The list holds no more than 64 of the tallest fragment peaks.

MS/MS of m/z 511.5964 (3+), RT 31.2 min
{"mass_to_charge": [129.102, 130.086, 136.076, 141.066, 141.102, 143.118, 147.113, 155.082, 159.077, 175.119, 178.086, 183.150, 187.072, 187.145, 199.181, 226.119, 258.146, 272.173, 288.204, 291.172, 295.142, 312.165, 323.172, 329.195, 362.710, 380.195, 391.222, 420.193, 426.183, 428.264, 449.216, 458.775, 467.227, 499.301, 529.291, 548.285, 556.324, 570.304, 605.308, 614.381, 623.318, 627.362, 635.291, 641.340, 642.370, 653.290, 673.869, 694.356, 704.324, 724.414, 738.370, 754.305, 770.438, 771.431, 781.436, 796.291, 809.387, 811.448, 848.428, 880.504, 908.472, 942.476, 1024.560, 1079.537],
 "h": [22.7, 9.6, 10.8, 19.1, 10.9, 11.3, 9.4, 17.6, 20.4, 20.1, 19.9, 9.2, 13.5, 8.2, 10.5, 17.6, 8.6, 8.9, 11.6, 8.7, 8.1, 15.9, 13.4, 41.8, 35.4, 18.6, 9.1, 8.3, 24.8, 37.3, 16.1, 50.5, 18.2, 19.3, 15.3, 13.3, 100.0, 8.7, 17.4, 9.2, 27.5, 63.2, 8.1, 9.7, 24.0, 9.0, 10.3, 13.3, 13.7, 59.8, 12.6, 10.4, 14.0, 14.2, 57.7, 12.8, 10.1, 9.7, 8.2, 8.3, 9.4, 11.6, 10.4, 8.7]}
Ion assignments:
- y1, 175.119
- y2, 272.173
- y3, 329.195
- y4, 428.264
- y5, 499.301
- y6, 556.324
- y7, 627.362
- y8, 724.414
- y8 2+, 362.710
- y9, 781.436
- y9 2+, 391.222
- y10, 880.504
- y12, 1024.560
- y16 2+, 673.869
- b2, 187.072
- b8, 653.290
- b10, 809.387
- y3-NH3, 312.165
- b5-H2O, 420.193
- a2, 159.077
- int. PG, 155.082
- int. GPA, 226.119
- int. PGPA, 323.172
- int. PGPAG, 380.195
- int. PGPAGS, 467.227
Sequence: GEPGPAGSVGPAGAVGPR
Reliability: secure
Runners-up: -
Elemental formula: C65H105N21O22 | Calculated mass: 1531.7743 Da | Share of listed intensity explained: 54% | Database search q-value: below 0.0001 | From protein: Collagen type I alpha 2 chain (COL1A2, A0A8W4FM91) | Residues whose order the peaks leave open: G1-E2, P3-A6, G7-S8

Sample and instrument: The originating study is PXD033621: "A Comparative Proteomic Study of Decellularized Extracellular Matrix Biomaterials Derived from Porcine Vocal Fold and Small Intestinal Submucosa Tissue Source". The sample is from Sus scrofa. Recorded for this sample: material: vocal fold; treatment: decellularized. Digestion was done with trypsin. For these measurements the instrument was Orbitrap Fusion.